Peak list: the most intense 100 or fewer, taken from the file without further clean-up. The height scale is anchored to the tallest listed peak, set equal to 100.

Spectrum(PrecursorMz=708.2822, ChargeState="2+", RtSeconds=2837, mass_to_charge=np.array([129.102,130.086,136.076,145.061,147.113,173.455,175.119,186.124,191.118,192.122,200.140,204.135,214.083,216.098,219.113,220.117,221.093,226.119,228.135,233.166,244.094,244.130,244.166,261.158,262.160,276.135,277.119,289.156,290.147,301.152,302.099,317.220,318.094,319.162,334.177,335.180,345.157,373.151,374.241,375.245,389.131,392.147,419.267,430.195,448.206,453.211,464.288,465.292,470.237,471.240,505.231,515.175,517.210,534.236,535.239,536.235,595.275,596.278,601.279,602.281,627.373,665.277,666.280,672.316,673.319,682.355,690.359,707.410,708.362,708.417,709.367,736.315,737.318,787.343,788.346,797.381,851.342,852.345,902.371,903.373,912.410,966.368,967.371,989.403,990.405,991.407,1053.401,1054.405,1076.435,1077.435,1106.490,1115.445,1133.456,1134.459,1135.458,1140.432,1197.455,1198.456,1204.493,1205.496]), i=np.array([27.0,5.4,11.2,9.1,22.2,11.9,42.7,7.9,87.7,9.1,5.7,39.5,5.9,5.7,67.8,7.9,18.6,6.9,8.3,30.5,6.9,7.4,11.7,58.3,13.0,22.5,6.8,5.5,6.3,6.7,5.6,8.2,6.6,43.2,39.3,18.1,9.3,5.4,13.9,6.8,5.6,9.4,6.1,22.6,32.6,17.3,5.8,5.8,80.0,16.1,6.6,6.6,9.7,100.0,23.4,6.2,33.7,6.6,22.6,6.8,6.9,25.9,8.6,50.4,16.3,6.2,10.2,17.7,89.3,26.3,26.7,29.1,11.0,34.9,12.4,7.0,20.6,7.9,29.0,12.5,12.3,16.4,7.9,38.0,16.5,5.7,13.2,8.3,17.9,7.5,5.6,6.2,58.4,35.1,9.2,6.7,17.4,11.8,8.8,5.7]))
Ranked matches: {"FAGSSDDAMPM(+15.99)DR": "99%"}
Bond coverage: 10 of 12; From protein: L-lysine 2,3-aminomutase (kamA, Q8RHX4); Residues: 139-151; Organism: Fusobacterium nucleatum
Marked peaks: 175.119 -> y1 | 290.147 -> y2 | 534.236 -> y4 | 665.277 -> y5 | 736.315 -> y6 | 851.342 -> y7 | 966.368 -> y8 | 1053.401 -> y9 | 1140.432 -> y10 | 1197.455 -> y11 | 219.113 -> b2 | 276.135 -> b3 | 470.237 -> y4-CH4SO | 517.210 -> y4-NH3 | 601.279 -> y5-CH4SO | 672.316 -> y6-CH4SO | 787.343 -> y7-CH4SO | 902.371 -> y8-CH4SO | 989.403 -> y9-CH4SO | 1076.435 -> y10-CH4SO | 1133.456 -> y11-CH4SO | 1204.493 -> y12-CH4SO | 345.157 -> b4-H2O | 191.118 -> a2 | 216.098 -> internal-AGS | 302.099 -> internal-DDA | 318.094 -> internal-SDD | 389.131 -> internal-SDDA | 192.122 -> a2 iso1 | 220.117 -> b2 iso1 | 471.240 -> y4-CH4SO iso1 | 535.239 -> y4 iso1 | 602.281 -> y5-CH4SO iso1 | 666.280 -> y5 iso1 | 673.319 -> y6-CH4SO iso1 | 737.318 -> y6 iso1 | 788.346 -> y7-CH4SO iso1 | 852.345 -> y7 iso1 | 903.373 -> y8-CH4SO iso1 | 967.371 -> y8 iso1 | 990.405 -> y9-CH4SO iso1 | 991.407 -> y9-CH4SO iso2 | 1054.405 -> y9 iso1 | 1077.435 -> y10-CH4SO iso1 | 1134.459 -> y11-CH4SO iso1 | 1135.458 -> y11-CH4SO iso2 | 1198.456 -> y11 iso1 | 1205.496 -> y12-CH4SO iso1

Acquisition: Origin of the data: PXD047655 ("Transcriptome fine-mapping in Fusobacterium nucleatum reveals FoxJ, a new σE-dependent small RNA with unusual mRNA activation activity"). Source species: Fusobacterium nucleatum subsp. nucleatum ATCC 23726. Conditions of this sample: strain: ATCC 23726; material: cells; genome: NZ_CP028109.1. Peptides were produced with trypsin as the protease. Fragmentation was carried out by HCD, with Orbitrap Fusion as the instrument.